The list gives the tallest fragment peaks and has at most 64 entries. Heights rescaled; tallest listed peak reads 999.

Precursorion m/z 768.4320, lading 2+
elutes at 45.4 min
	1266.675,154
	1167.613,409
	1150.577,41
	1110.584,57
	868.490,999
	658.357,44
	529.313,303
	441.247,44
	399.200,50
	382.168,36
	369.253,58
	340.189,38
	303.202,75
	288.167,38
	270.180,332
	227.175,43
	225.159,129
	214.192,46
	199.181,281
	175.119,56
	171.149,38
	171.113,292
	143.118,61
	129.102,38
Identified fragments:
mz,ion
175.119,y1
529.313,y5
658.357,y6
868.490,y8
1110.584,y10
1167.613,y11
1266.675,y12
171.113,b2
270.180,b3
369.253,b4
1150.577,y11-17
143.118,a2
340.189,PLE internal
399.200,VGNQ internal
Peptide matches:
  VAVVGNQPLEPSAVR 99%
Modifications: none
Formula: C67H114N20O21
Error: +1.8 ppm
Intensity explained: 79%
Observed mass: 1534.849 Da

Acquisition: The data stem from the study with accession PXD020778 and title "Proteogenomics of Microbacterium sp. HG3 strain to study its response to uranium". Organism(s): Microbacterium sp. Recorded for this sample: strain: HG3. Digested with trypsin. Measured on Q Exactive HF.